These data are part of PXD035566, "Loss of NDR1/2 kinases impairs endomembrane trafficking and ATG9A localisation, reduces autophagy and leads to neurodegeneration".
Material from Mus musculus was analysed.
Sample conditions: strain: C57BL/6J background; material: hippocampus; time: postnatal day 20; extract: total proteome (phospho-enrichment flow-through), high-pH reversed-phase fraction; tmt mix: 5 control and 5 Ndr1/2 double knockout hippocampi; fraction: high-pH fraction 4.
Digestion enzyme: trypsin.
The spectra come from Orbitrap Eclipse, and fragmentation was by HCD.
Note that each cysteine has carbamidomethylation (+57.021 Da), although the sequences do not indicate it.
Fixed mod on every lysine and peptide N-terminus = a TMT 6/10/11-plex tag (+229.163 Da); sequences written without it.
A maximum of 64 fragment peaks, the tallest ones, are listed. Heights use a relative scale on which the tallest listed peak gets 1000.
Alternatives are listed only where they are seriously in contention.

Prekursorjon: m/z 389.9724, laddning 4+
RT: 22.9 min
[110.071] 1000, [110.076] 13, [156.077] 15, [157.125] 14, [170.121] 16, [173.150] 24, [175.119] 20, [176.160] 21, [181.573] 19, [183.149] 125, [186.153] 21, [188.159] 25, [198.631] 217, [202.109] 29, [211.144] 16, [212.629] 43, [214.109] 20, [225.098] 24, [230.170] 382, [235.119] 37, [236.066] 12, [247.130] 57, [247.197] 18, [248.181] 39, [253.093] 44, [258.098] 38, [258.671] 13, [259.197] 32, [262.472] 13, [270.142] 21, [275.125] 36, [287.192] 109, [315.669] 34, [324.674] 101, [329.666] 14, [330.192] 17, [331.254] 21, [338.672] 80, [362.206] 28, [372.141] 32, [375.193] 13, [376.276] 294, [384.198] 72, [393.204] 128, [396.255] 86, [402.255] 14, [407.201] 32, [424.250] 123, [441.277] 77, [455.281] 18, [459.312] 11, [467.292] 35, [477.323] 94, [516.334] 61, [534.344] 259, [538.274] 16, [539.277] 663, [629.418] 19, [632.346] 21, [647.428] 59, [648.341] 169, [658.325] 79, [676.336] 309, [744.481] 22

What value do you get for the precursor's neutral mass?
From (m/z − 1.00728) × 4 we get 1555.860 Da.

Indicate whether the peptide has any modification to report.
No modifications to list.

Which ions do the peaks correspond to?
ion	m/z
y1 +K	376.276
y2 +T	477.323
y3 +G	534.344
y4 +L	647.428
y5 +P	744.481
y6++ +H	441.277
b1 +G	287.192
b2 +H	424.250
b2++	212.629
b3 +D	539.277
b3++	270.142
b4 +H	676.336
b4++	338.672
b5++ +H	407.201
y2-H2O	459.312
y3-H2O	516.334
y3-H2O++	258.671
y4-H2O	629.418
b4-H2O	658.325
b4-H2O++	329.666
a1	259.197
a2	396.255
a4	648.341
internal-PL-CO	183.149
internal-PL	211.144
internal-HD-CO	225.098
internal-HP	235.119
internal-HH-CO	247.130
internal-HD	253.093
internal-HH	275.125
immonium H	110.071
tag ion	230.170

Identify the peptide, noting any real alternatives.
1. GHDHHPLGTK (0.99)

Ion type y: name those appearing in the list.
y1, y2, y3, y4, y5 and y6.

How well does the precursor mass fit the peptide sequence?
The theoretical m/z is 389.9729, which gives an error of -1.3 ppm.

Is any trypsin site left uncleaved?
No site was missed.